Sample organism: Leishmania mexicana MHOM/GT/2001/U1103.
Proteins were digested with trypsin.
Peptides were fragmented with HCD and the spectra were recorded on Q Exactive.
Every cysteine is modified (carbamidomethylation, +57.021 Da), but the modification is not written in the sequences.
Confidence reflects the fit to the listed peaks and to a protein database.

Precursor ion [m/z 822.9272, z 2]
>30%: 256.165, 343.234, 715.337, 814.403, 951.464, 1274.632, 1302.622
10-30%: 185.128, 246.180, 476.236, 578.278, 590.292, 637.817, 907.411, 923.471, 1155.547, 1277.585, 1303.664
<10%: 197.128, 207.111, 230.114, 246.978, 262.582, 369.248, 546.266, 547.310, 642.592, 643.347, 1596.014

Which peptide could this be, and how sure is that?
#1 AGTVRDDVHFGFPVK (secure)

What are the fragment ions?
mz,ion
197.128,int PV
230.114,b3+
246.180,y2+
343.234,y3+
476.236,b9++
578.278,b11++
715.337,b7+
814.403,b8+
923.471,a9+
951.464,b9+
1155.547,b11+
1274.632,a12+
1302.622,b12+
Further peaks fit a co-eluting peptide: LAAILQETTDAESQR/2 at m/z 823.43, with b2+ 185.128, b3+ 256.165, b4+ 369.248, y5+ 590.292, y8+ 907.411